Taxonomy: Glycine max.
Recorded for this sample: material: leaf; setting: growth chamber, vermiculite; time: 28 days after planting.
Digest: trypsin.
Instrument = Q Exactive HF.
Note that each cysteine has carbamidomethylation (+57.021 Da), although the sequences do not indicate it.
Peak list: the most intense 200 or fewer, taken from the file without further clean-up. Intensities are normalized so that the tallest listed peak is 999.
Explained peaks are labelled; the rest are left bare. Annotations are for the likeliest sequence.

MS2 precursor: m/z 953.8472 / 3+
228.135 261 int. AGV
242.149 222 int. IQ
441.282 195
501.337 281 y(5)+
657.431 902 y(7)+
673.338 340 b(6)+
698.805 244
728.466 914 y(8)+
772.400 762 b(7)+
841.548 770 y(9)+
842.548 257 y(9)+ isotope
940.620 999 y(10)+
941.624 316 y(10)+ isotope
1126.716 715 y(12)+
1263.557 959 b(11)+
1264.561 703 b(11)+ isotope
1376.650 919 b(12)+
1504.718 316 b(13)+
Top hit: YGTTHLVFNDDIQGTASVVLAGVVAALK (prob. 90%)
Modified residues: none; Chemical formula: C129H207N33O40; Calculated mass: 2858.5178 Da; Bond coverage: 11 of 27; Observed mass: 2858.520 Da; Order taken from the database: Y1-L6, F8-D11, G14-A16, S17-V18, G22-V23, V24-K28